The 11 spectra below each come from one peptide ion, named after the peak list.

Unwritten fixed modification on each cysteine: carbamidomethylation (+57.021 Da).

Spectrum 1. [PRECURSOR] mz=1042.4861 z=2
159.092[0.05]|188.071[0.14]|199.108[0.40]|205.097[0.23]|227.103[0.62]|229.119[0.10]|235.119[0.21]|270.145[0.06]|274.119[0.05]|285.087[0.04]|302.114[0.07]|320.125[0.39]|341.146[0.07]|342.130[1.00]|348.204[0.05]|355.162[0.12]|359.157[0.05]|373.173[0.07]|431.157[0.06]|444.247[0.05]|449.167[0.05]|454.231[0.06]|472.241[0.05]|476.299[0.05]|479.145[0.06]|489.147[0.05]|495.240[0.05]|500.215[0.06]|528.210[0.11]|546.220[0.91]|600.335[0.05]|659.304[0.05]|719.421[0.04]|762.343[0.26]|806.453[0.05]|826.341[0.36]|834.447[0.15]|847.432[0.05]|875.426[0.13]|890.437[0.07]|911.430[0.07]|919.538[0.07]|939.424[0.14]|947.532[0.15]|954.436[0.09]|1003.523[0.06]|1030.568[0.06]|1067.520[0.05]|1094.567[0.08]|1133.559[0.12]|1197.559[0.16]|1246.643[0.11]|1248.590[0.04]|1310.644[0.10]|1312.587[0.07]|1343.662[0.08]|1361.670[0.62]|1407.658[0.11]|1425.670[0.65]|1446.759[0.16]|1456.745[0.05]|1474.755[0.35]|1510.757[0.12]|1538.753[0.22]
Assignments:
205.097  y1 +W
320.125  y2 +D
449.167  y3 +E
546.220  y4 +P
659.304  y5 +I
229.119  b2 +LD
373.173  b4 +GS
472.241  b5 +V
600.335  b6 +K
834.447  b8 +PH
947.532  b9 +L
1094.567  b10 +M[Oxidation]
1310.644  b12 +SE
1425.670  b13 +D
1538.753  b14 +I
302.114  y2-H2O
431.157  y3-H2O
528.210  y4-H2O
355.162  b4-H2O
454.231  b5-H2O
1030.568  b10-CH4SO
1246.643  b12-CH4SO
1361.670  b13-CH4SO
1407.658  b13-H2O
1474.755  b14-CH4SO
444.247  a5
806.453  a8
919.538  a9
1510.757  a14
342.130  PED internal
348.204  PHL internal
359.157  DGSV internal
476.299  KPHL internal
479.145  M[Oxidation]SED internal
495.240  PHLM[Oxidation] internal
159.092  imm(W)
Top hit: LDGSVKPHLM[Oxidation]SEDIPEDW
Assignment confidence: 0.99
Source protein: Protein disulfide-isomerase 2 (pdi-2, Q17770)

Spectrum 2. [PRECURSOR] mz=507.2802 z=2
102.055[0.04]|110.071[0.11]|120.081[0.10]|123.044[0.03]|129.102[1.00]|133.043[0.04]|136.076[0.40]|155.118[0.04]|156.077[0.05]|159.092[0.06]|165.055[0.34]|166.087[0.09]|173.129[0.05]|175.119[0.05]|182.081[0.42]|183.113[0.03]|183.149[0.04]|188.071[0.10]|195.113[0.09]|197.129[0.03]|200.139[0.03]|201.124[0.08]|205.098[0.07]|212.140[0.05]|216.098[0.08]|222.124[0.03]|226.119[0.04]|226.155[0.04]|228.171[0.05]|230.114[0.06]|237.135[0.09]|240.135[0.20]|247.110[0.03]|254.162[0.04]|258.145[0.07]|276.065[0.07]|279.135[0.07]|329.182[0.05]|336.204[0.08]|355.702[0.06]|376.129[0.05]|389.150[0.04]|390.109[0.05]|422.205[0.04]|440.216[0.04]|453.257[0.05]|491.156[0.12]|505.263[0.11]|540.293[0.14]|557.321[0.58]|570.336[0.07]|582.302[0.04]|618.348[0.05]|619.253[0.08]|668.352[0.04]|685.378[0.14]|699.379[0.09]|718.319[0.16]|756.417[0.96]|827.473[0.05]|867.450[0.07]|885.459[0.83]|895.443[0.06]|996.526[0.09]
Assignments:
205.098  y1 +W
557.321  y4 +PRV
685.378  y5 +Q
756.417  y6 +A
885.459  y7 +E
258.145  b2 +KE
329.182  b3 +A
355.702  b6^2 +QPR
540.293  y4-NH3
668.352  y5-NH3
867.450  y7-H2O
240.135  b2-H2O
440.216  b4-NH3
453.257  AQPR internal
102.055  imm(E)
159.092  imm(W)
Top hit: KEAQPRVW
Assignment confidence: 0.99
Source protein: Large ribosomal subunit protein mL45 (mrpl-45, Q95Y71)

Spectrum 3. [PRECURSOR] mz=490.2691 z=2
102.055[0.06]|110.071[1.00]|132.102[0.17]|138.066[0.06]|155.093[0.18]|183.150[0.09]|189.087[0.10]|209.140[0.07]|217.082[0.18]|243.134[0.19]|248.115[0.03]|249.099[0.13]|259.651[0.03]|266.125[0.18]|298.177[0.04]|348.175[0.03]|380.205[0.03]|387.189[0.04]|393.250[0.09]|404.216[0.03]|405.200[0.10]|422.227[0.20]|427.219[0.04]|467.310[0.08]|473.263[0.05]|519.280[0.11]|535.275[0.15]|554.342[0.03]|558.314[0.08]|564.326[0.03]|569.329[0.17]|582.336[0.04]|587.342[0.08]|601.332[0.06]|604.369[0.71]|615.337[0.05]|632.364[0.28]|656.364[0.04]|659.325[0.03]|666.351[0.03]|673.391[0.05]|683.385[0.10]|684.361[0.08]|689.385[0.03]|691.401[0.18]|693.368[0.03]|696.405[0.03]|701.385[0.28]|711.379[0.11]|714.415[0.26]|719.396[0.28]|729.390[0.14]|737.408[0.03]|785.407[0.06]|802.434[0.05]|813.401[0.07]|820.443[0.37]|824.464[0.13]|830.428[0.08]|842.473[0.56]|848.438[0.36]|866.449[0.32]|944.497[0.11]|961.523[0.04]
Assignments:
132.102  y1 +L
348.175  y3 +SE
558.314  y5 +PI
714.415  y6 +R
842.473  y7 +Q
266.125  b2 +HQ
422.227  b3 +R
519.280  b4 +P
632.364  b5 +I
719.396  b6 +S
848.438  b7 +E
243.134  y2-H2O
696.405  y6-H2O
824.464  y7-H2O
248.115  b2-H2O
249.099  b2-NH3
404.216  b3-H2O
405.200  b3-NH3
615.337  b5-NH3
701.385  b6-H2O
830.428  b7-H2O
604.369  a5
691.401  a6
820.443  a7
189.087  SE-CO internal
217.082  SE internal
298.177  PIS internal
427.219  PISE internal
102.055  imm(E)
110.071  imm(H)
Top hit: HQRPISEL
Assignment confidence: 0.99
Source protein: V-type proton ATPase subunit (vha-16, Q95YD5)

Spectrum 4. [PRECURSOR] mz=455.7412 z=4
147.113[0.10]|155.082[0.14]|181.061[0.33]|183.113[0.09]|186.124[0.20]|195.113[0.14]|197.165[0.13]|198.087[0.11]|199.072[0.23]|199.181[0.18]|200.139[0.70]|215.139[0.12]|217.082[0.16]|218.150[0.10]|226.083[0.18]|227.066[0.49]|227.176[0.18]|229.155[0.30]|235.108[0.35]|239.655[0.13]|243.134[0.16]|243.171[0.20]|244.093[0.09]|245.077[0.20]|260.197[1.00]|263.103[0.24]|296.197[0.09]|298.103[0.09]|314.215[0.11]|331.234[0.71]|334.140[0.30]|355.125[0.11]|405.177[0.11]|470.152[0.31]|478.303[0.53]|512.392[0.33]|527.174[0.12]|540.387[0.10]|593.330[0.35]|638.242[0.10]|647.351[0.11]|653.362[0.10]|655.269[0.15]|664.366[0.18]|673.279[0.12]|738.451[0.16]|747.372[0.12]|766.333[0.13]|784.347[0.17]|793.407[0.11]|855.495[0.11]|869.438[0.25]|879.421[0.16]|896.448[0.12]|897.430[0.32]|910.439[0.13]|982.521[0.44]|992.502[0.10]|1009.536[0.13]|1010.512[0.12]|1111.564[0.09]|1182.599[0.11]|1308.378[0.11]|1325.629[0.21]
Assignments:
260.197  y2 +KL
331.234  y3 +A
478.303  y4 +F
239.655  y4^2
593.330  y5 +D
664.366  y6 +A
793.407  y7 +E
244.093  b2 +QD
673.279  b6
243.171  y2-NH3
226.083  b2-H2O
227.066  b2-NH3
355.125  b3-H2O
470.152  b4-H2O
527.174  b5-H2O
655.269  b6-H2O
784.347  b7-NH3
896.448  b8-H2O
897.430  b8-NH3
1009.536  b9-H2O
1010.512  b9-NH3
1325.629  b12-NH3
186.124  GK internal
199.181  LI-CO internal
200.139  AK internal
215.139  IE-CO internal
217.082  DE-CO internal
227.176  LI internal
235.108  DF-CO internal
243.134  IE internal
245.077  DE internal
263.103  DF internal
334.140  ADF internal
405.177  ADFA internal
Top hit: QDEDGKKLIEADFAKL
Assignment confidence: 0.99
Source protein: Large ribosomal subunit protein uL3 (rpl-3, P50880)

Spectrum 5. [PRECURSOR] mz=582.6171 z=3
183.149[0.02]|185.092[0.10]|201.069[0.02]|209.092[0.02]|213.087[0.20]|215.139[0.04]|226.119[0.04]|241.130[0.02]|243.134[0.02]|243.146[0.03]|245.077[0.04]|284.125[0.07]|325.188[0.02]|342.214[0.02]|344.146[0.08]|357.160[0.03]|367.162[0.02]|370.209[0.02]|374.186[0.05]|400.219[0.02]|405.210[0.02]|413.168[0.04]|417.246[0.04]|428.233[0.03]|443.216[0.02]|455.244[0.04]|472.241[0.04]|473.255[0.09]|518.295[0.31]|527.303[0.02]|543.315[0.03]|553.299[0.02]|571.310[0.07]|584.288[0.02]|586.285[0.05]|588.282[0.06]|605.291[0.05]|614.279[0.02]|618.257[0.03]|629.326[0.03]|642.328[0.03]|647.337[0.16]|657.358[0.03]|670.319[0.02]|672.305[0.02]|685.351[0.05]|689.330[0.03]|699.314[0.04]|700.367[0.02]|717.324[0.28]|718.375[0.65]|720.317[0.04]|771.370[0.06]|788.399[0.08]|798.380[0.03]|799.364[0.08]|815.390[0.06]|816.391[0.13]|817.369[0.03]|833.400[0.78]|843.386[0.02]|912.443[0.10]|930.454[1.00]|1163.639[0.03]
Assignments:
417.246  y3 +REL
518.295  y4 +T
647.337  y5 +E
718.375  y6 +A
833.400  y7 +D
930.454  y8 +P
374.186  b3 +MNK
473.255  b4 +V
588.282  b5 +D
717.324  b6 +E
816.391  b7 +V
243.134  y2-H2O
400.219  y3-NH3
629.326  y5-H2O
700.367  y6-H2O
815.390  y7-H2O
912.443  y8-H2O
357.160  b3-NH3
455.244  b4-H2O
699.314  b6-H2O
798.380  b7-H2O
799.364  b7-NH3
689.330  a6
788.399  a7
185.092  PD-CO internal
213.087  PD internal
243.146  NK internal
245.077  DE internal
284.125  PDA internal
342.214  NKV internal
344.146  VDE internal
413.168  PDAE internal
443.216  VDEV internal
472.241  KVDE internal
670.319  PDAETR internal
Top hit: MNKVDEVPDAETREL
Assignment confidence: 0.99

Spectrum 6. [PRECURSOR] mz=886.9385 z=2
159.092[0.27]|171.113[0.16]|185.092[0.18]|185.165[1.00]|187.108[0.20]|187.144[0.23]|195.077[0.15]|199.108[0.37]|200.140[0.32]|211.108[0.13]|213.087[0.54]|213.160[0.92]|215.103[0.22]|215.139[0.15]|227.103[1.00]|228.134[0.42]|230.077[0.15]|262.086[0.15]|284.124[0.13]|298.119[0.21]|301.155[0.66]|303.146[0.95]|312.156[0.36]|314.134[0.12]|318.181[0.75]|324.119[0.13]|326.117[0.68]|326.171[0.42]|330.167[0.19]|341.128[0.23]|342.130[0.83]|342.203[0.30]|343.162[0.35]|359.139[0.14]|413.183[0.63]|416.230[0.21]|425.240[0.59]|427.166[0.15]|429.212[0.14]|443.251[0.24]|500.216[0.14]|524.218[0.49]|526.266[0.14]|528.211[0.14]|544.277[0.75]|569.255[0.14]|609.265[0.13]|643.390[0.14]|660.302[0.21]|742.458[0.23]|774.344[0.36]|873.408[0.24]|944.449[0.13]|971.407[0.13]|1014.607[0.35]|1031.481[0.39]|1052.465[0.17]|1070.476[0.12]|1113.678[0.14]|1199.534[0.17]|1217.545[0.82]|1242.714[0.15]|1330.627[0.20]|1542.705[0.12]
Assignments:
303.146  y2 +HF
416.230  y3 +L
660.302  y5 +DE
774.344  y6 +N
873.408  y7 +V
944.449  y8 +A
1031.481  y9 +S
1217.545  y11 +GE
1330.627  y12 +I
213.160  b2 +IV
342.203  b3 +E
443.251  b4 +T
1199.534  y11-H2O
1542.705  y14-H2O
425.240  b4-H2O
185.165  a2
312.156  VET-H2O internal
330.167  VET internal
Top hit: IVETIGESAVNDELHF
Assignment confidence: 0.99
Source protein: Protein farnesyltransferase/geranylgeranyltransferase type-1 subunit alpha (fnta-1, O44501)

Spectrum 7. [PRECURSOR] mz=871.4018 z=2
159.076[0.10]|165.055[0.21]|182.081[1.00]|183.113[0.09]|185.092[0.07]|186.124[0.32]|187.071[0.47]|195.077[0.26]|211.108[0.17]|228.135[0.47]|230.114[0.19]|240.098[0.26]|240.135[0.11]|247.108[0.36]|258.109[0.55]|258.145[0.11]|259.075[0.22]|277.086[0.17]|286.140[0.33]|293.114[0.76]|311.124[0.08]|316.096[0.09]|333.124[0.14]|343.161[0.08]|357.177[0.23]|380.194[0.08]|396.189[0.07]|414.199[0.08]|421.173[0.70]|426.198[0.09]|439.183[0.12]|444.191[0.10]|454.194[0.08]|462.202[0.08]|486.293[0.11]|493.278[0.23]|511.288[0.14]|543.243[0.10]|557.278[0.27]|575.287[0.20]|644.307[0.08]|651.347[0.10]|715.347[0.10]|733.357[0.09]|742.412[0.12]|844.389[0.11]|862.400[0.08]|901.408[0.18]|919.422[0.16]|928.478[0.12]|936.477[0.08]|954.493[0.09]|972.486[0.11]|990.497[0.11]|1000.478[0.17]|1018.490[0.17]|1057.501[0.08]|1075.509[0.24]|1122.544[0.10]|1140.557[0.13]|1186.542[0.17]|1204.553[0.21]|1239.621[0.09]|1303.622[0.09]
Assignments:
182.081  y1 +Y
311.124  y2 +E
439.183  y3 +Q
277.086  b2 +EM[Oxidation]
462.202  b4 +GK
575.287  b5 +I
733.357  b7 +SA
862.400  b8 +E
919.422  b9 +G
1018.490  b10 +V
1075.509  b11 +G
1204.553  b12 +E
1303.622  b13 +V
293.114  y2-H2O
421.173  y3-H2O
259.075  b2-H2O
316.096  b3-H2O
444.191  b4-H2O
511.288  b5-CH4SO
557.278  b5-H2O
644.307  b6-H2O
715.347  b7-H2O
844.389  b8-H2O
901.408  b9-H2O
954.493  b10-CH4SO
1000.478  b10-H2O
1057.501  b11-H2O
1140.557  b12-CH4SO
1186.542  b12-H2O
1239.621  b13-CH4SO
990.497  a10
159.076  SA internal
186.124  GK internal
187.071  EG internal
228.135  VQ internal
230.114  QE-CO internal
240.098  QE-H2O internal
258.109  QE internal
286.140  EGV internal
343.161  EGVG internal
357.177  EVQ internal
414.199  GEVQ internal
Top hit: EM[Oxidation]GKISAEGVGEVQEY
Assignment confidence: 0.99
Source protein: Putative aldehyde dehydrogenase family 7 member A1 homolog (alh-9, P46562)

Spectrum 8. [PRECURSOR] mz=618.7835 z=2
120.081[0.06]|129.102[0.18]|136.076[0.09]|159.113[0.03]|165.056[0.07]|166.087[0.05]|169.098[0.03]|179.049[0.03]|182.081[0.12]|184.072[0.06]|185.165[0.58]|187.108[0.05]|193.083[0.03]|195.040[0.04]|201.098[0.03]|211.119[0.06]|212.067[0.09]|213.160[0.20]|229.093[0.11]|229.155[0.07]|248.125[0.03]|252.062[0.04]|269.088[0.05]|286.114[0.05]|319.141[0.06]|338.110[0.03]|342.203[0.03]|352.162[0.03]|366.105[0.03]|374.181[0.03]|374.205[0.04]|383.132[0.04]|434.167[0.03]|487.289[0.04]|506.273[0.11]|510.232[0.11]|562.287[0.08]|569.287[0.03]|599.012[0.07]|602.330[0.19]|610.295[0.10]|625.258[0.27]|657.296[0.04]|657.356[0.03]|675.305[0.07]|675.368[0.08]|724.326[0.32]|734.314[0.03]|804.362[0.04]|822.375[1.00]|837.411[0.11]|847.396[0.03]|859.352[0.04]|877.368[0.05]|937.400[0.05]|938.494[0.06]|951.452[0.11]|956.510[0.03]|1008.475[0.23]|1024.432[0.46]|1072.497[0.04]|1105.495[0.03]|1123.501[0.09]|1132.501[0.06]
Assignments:
182.081  y1 +Y
510.232  y4 +RDG
625.258  y5 +D
724.326  y6 +V
837.411  y7 +L
951.452  y8 +N
1008.475  y9 +G
229.093  b2 +NN
286.114  b3 +G
1105.495  y10-NH3
212.067  b2-NH3
269.088  b3-NH3
383.132  b4-NH3
201.098  a2
136.076  imm(Y)
Top hit: NNGNLVDRDGY
Assignment confidence: 0.99
Source protein: Trithorax group protein osa (CELE_F54A3.6, Q9N4J9)

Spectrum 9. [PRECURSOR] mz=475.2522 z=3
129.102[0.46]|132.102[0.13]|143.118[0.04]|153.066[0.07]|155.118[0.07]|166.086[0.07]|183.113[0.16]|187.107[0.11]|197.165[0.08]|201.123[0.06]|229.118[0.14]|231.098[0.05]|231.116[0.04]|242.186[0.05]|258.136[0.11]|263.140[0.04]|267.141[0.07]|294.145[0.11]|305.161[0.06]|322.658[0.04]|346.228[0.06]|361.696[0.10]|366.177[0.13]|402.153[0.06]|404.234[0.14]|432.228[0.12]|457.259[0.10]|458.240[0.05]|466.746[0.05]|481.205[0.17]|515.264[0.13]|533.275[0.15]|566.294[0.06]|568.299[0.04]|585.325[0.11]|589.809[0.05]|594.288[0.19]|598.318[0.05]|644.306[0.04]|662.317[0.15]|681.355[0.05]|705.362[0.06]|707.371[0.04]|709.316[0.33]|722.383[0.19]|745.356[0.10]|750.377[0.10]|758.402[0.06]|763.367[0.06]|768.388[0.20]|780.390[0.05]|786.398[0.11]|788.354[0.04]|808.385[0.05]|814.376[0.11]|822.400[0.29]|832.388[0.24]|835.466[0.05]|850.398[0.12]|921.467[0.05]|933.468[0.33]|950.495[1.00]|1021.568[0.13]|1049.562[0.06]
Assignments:
132.102  y1 +L
242.186  b2 +KI
585.325  b5 +DID
722.383  b6 +H
361.696  b6^2
835.466  b7 +L
950.495  b8 +D
1049.562  b9 +V
589.809  b10^2 +E
229.118  y2-NH3
822.400  y7-NH3
568.299  b5-NH3
705.362  b6-NH3
933.468  b8-NH3
466.746  b8-H2O^2
1021.568  a9
366.177  IDH internal
481.205  DIDH internal
Top hit: KIDIDHLDVENL
Assignment confidence: 0.99
Source protein: Large ribosomal subunit protein mL38 (mrpl-38, Q9BL86)

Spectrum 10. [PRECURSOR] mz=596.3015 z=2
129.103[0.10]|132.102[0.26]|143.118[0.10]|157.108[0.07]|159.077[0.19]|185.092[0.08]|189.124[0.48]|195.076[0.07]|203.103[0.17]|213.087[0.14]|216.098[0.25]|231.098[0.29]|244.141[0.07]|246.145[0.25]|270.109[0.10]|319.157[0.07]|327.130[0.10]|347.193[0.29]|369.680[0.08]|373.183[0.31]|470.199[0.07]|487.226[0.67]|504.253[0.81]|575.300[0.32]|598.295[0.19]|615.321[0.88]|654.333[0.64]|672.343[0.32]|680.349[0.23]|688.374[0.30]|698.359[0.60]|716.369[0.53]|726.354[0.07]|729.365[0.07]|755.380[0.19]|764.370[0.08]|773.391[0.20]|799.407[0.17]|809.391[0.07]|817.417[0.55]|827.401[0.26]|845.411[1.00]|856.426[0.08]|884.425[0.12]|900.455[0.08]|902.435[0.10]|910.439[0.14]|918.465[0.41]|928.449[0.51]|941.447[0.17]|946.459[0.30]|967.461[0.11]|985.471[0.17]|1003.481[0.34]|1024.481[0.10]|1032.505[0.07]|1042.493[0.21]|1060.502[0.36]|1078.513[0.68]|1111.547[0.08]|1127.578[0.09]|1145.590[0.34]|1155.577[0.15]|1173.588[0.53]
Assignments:
132.102  y1 +L
189.124  y2 +G
246.145  y3 +G
347.193  y4 +T
244.141  b2 +RS
373.183  b3 +E
487.226  b4 +N
615.321  b5 +K
716.369  b6 +T
845.411  b7 +E
946.459  b8 +T
1003.481  b9 +G
1060.502  b10 +G
470.199  b4-NH3
598.295  b5-NH3
698.359  b6-H2O
827.401  b7-H2O
928.449  b8-H2O
985.471  b9-H2O
1042.493  b10-H2O
688.374  a6
817.417  a7
918.465  a8
1032.505  a10
159.077  TG internal
203.103  TE-CO internal
213.087  TE-H2O internal
216.098  TGG internal
231.098  TE internal
Top hit: RSENKTETGGL
Assignment confidence: 0.99
Source protein: Dihydroorotate dehydrogenase (quinone), mitochondrial (dhod-1, O01815)

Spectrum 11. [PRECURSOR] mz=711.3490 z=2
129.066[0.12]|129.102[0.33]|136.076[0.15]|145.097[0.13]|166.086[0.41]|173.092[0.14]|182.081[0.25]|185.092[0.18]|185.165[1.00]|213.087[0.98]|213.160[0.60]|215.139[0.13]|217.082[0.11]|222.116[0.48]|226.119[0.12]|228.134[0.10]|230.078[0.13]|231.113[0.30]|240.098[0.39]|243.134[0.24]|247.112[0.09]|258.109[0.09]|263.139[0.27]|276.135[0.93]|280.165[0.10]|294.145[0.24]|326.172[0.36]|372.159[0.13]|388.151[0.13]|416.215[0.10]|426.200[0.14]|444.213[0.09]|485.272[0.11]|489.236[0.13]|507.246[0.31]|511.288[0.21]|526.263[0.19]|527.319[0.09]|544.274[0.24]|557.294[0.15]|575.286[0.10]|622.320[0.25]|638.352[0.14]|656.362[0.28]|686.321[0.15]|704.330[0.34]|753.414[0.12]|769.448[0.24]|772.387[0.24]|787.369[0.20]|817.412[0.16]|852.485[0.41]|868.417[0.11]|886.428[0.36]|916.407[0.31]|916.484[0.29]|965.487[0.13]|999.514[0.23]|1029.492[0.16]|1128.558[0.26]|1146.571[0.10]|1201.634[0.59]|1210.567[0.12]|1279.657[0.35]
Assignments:
166.086  y1 +F
294.145  y2 +Q
173.092  b2 +AT
416.215  b4 +DK
544.274  b5 +Q
772.387  b7 +LD
886.428  b8 +N
999.514  b9 +L
1128.558  b10 +E
276.135  y2-H2O
526.263  b5-H2O
868.417  b8-H2O
145.097  a2
Top hit: ATDKQLDNLEQF
Assignment confidence: 0.99
Source protein: RING-type domain-containing protein (CELE_R74.8, O45722)

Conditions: The sample was prepared from Caenorhabditis elegans. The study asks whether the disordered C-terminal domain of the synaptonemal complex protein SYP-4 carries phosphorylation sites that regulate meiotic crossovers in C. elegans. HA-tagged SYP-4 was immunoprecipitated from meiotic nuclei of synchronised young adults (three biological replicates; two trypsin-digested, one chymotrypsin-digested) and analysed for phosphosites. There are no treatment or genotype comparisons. Digested with chymotrypsin.